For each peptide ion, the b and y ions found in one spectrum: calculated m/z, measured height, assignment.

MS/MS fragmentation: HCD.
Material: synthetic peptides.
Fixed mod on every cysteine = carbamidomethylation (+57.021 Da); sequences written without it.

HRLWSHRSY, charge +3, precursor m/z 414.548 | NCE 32
- 147.59 (29) b2 2+
- 182.08 (22) y1
- 204.13 (6) b3 2+
- 269.11 (10) y2
- 281.64 (23) y4 2+
- 294.17 (60) b2
- 297.17 (32) b4 2+
- 340.68 (10) b5 2+
- 407.25 (21) b3
- 409.21 (35) b6 2+
- 425.21 (42) y3
- 487.27 (12) b7 2+
- 530.78 (7) b8 2+
- 552.79 (71) y8 2+
- 562.27 (86) y4
- 593.33 (16) b4
- 649.31 (100) y5
- 680.36 (12) b5
- 817.42 (5) b6
- 835.38 (21) y6
- 948.47 (10) y7

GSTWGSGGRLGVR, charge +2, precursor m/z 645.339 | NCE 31
- 175.12 (100) y1
- 331.21 (11) y3
- 401.24 (4) y8 2+
- 429.75 (14) y9 2+
- 444.29 (16) y4
- 522.79 (35) y10 2+
- 573.31 (20) y11 2+
- 616.83 (12) y12 2+
- 714.44 (4) y7
- 801.47 (6) y8
- 846.39 (13) b9
- 858.49 (24) y9
- 959.47 (5) b10
- 1115.56 (57) b12

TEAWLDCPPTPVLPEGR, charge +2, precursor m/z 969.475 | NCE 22
- 175.12 (7) y1
- 302.13 (15) b3
- 458.24 (98) y4
- 488.21 (17) b4
- 571.32 (24) y5
- 601.30 (10) b5
- 716.33 (19) b6
- 767.44 (44) y7
- 818.91 (10) y14 2+
- 854.43 (6) y15 2+
- 876.36 (39) b7
- 965.54 (14) y9
- 1062.59 (100) y10
- 1171.51 (14) b10
- 1222.62 (21) y11
- 1337.65 (33) y12
- 1367.63 (8) b12
- 1450.74 (22) y13
- 1480.71 (23) b13

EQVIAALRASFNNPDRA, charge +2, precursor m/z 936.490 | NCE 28
- 246.16 (100) y2
- 258.11 (12) b2
- 357.18 (14) b3
- 458.24 (11) y4
- 470.26 (5) b4
- 572.28 (7) y5
- 612.34 (7) b6
- 666.34 (5) y12 2+
- 758.40 (4) y14 2+
- 807.94 (4) y15 2+
- 871.97 (51) y16 2+
- 881.52 (7) b8
- 891.97 (38) b16 2+
- 920.42 (7) y8
- 952.56 (6) b9
- 991.46 (13) y9
- 1300.70 (6) b12
- 1414.74 (11) b13
- 1626.82 (38) b15

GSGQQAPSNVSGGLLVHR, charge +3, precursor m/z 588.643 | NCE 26
- 145.06 (4) b2
- 175.12 (3) y1
- 202.08 (1) b3
- 206.13 (1) y3 2+
- 262.67 (1) y4 2+
- 312.18 (4) y2
- 319.21 (1) y5 2+
- 330.14 (10) b4
- 347.72 (1) y6 2+
- 376.23 (3) y7 2+
- 411.25 (5) y3
- 419.75 (7) y8 2+
- 458.20 (7) b5
- 469.28 (1) y9 2+
- 524.33 (6) y4
- 526.30 (2) y10 2+
- 529.24 (9) b6
- 569.82 (3) y11 2+
- 618.35 (100) y12 2+
- 626.29 (1) b7
- 637.41 (1) y5
- 653.86 (68) y13 2+
- 694.44 (3) y6
- 713.32 (1) b8
- 717.89 (33) y14 2+
- 751.46 (10) y7
- 781.92 (2) y15 2+
- 795.41 (1) b17 2+
- 810.43 (5) y16 2+
- 827.36 (4) b9
- 838.49 (19) y8
- 853.95 (1) y17 2+
- 926.43 (2) b10
- 937.56 (1) y9
- 1013.46 (1) b11
- 1051.60 (1) y10
- 1127.51 (1) b13
- 1138.63 (1) y11
- 1235.69 (2) y12
- 1240.59 (1) b14